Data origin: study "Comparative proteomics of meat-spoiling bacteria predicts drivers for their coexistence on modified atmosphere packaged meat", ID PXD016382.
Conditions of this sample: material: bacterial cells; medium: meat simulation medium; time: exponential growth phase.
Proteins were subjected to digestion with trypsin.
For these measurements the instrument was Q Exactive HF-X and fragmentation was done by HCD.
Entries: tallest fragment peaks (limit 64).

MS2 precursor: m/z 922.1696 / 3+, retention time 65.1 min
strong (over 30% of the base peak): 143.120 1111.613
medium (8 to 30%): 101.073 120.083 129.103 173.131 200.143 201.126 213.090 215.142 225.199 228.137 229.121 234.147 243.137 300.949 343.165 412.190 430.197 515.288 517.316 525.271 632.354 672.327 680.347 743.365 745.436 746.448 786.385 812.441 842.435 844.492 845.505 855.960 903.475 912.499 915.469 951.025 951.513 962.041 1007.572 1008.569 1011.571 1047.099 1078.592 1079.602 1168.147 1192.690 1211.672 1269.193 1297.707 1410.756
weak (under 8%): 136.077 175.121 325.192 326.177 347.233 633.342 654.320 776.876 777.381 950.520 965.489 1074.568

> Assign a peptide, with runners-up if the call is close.
[+57.0215]-IGDSIEAVVISNVTSDKEGVAYLLSK
Certainty: 0.85

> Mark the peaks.
234.147 y_2
347.233 y_3
1410.756 y_13
812.441 y_15^2
855.960 y_16^2
912.499 y_17^2
962.041 y_18^2
1011.571 y_19^2
1047.099 y_20^2
1111.613 y_21^2
1168.147 y_22^2
1211.672 y_23^2
1269.193 y_24^2
1297.707 y_25^2
228.137 b_2
343.165 b_3
430.197 b_4
672.327 b_6
743.365 b_7
842.435 b_8
129.103 y_1-H2O
412.190 b_4-H2O
525.271 b_5-H2O
654.320 b_6-H2O
143.120 a_1
200.143 a_2
173.131 int. SI-CO
201.126 int. SI
215.142 int. IE-CO
243.137 int. IE
136.077 Imm-Y

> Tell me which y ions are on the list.
y2, y3, y13, y15, y16, y17, y18, y19, y20, y21, y22, y23, y24 and y25.

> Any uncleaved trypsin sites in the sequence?
Yes, 1: after K17.

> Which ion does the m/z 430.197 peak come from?
The annotation at m/z 430.197 is b_4, which stands for the first 4 residues (IGDS), charge 1+.

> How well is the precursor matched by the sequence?
Against the calculated m/z of 922.1587, the error is +11.8 ppm.